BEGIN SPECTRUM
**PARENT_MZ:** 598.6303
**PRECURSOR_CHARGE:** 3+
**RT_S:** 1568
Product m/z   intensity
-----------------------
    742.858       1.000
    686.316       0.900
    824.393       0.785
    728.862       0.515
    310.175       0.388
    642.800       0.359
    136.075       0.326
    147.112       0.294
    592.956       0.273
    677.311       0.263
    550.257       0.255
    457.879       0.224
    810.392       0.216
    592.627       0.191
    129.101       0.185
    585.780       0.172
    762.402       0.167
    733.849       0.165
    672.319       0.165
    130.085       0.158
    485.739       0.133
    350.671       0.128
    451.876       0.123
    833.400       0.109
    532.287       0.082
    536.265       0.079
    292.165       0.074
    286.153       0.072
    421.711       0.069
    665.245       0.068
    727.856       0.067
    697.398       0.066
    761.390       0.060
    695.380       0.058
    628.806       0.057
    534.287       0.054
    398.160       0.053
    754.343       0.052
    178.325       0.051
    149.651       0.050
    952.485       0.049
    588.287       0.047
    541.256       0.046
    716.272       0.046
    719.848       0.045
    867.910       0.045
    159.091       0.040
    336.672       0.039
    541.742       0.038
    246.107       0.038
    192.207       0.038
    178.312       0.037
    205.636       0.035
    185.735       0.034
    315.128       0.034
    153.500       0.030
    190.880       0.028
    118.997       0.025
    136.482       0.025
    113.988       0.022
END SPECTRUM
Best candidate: RREEEAAQEANSLYK
Conf.: 0.99
Modifications: none; Molecular formula: C74H120N24O28; Monoisotopic mass: 1792.8704 Da; Backbone bonds with an ion: 10 of 14; Stretches of unproven order: R1-E4
Explained peaks: [(147.11, "y1"), (310.18, "y2"), (695.38, "y6"), (952.49, "y8"), (286.15, "b4 2+"), (350.67, "b5 2+"), (421.71, "b7 2+"), (485.74, "b8 2+"), (550.26, "b9 2+"), (585.78, "b10 2+"), (642.80, "b11 2+"), (686.32, "b12 2+"), (742.86, "b13 2+"), (824.39, "b14 2+"), (129.10, "y1-H2O"), (130.09, "y1-NH3"), (292.17, "y2-H2O"), (810.39, "y14-H2O 2+"), (754.34, "b6-NH3"), (541.26, "b9-H2O 2+"), (541.74, "b9-NH3 2+"), (677.31, "b12-H2O 2+"), (733.85, "b13-H2O 2+"), (592.63, "precursor-H2O 3+"), (592.96, "precursor-NH3 3+"), (315.13, "int. EAN"), (136.08, "immonium Y")]

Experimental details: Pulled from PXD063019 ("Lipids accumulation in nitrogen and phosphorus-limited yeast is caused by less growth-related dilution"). The study covers Yarrowia lipolytica and Rhodotorula toruloides. Sample details: strain: IFO0880; material: cells; method: label-free data-dependent acquisition, Orbitrap Fusion Lumos. The proteins were cleaved with trypsin. Fragmentation | HCD.